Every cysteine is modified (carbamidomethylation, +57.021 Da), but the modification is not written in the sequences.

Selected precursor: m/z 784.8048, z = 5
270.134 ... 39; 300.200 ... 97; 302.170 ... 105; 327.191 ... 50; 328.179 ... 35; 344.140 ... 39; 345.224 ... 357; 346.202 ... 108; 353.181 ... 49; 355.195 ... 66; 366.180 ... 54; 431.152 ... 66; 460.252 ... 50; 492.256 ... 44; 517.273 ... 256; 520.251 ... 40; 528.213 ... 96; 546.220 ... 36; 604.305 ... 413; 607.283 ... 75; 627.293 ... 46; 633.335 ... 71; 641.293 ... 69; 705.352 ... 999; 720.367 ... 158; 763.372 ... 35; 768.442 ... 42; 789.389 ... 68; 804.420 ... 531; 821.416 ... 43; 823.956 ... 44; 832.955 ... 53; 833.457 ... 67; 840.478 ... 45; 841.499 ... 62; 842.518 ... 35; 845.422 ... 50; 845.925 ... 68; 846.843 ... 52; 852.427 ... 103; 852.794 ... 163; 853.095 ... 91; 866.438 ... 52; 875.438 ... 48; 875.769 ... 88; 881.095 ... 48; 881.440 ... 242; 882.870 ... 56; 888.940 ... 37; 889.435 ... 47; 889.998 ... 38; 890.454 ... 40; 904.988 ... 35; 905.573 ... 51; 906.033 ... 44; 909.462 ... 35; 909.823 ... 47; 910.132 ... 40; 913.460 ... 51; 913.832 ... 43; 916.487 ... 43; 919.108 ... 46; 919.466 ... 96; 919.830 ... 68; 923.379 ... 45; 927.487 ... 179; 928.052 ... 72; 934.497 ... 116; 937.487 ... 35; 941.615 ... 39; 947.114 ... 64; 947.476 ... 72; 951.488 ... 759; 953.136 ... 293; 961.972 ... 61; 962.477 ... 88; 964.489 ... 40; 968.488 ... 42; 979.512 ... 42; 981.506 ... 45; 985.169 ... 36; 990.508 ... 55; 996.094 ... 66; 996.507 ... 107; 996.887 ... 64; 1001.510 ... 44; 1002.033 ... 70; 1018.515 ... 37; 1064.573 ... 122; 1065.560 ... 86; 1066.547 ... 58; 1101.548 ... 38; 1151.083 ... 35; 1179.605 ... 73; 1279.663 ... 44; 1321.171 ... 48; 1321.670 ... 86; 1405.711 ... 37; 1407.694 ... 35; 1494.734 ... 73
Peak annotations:
b3	302.170
y3	345.224
y7^2	353.181
int(SPAV)	355.195
int(HDL)	366.180
int(SNND)	431.152
y4	460.252
y5	517.273
int(PAVHD)	520.251
y6	604.305
int(PAVHDL)	633.335
y7	705.352
y8	804.420
b8	821.416
b9-H2O	916.487
b9	934.497
y9	951.488
b28^3	990.508
y10	1064.573
y21^2	1151.083
y11	1179.605
b12	1279.663
y25^2	1321.171
y25^2 M+1	1321.670
y13	1407.694
Top candidate: TLSPAVHDLPFTPTAAHFSPKPISNNDIFVTSGDGLR 0.90
Chemical formula: C177H271N47O54
Calculated mass: 3918.9905 Da
Matched intensity: 48%
Bonds covered: 15 of 36
Protein match: Protein TRANSPARENT TESTA GLABRA (EHI_105120, C4M117)
Protein positions: 61-97
Taxon: Entamoeba histolytica
Order not fixed by the main ion series: T1-S3, P4-D8, P10-T12, P13-A16, H17-S24, G35-R37

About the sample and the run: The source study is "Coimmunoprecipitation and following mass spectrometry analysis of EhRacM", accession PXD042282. In terms of species, the sample is from Entamoeba histolytica HM-1:IMSS. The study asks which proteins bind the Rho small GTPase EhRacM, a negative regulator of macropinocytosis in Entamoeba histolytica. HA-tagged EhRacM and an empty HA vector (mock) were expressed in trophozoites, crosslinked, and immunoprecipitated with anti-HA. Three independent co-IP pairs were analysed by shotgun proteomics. Sample conditions: strain: HM-1:IMSS; material: trophozoites; genotype: empty vector (pEhEx-HA mock); treatment: DSP crosslinking; medium: BIS medium; extract: anti-HA co-immunoprecipitation eluate. Peptides were produced with trypsin as the protease. The peptides were measured on Orbitrap Fusion Lumos.